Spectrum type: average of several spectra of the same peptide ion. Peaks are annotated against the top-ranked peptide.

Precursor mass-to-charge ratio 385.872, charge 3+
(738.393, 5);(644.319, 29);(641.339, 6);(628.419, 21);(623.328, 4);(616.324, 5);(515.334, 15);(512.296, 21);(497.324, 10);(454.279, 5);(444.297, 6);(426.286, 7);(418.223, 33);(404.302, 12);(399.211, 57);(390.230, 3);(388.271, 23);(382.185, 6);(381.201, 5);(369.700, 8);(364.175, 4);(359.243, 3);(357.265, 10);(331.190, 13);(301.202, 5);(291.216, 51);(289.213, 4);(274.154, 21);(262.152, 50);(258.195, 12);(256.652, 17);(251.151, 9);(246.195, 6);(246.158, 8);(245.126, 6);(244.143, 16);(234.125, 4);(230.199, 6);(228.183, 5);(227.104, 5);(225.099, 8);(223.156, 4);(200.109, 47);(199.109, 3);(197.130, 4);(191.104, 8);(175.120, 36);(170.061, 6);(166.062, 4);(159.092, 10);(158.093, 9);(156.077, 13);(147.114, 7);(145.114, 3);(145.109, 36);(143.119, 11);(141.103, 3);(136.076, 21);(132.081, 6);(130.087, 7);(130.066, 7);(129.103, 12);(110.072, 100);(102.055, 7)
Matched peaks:
175.120  y1 +R
262.152  y2 +S
399.211  y3 +H
200.109  y3^2
512.296  y4 +L
256.652  y4^2
641.339  y5 +E
738.393  y6 +P
369.700  y6^2
331.190  b1 +[+144.1021]-W
418.223  b2 +S
644.319  b4 +PE
158.093  y1-NH3
244.143  y2-H2O
245.126  y2-NH3
381.201  y3-H2O
382.185  y3-NH3
191.104  y3-H2O^2
623.328  y5-H2O
390.230  a2
616.324  a4
199.109  int PE-CO
223.156  int LH-CO
225.099  int HS
227.104  int PE
251.151  int LH
102.055  imm E
110.072  imm H
159.092  imm W
145.109  cleaved tag
Assignment: [+144.1021]-WSPELHSR
Conf.: 99%
Modified residues: an iTRAQ 4-plex tag on the N-terminus
Elemental formula: C49[13C]3H78N15[15N]O14
Bond coverage: 7 of 7
Order not shown by the fragments: none

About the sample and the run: Sample origin: Plasmodium falciparum. The peptide ions were fragmented by HCD.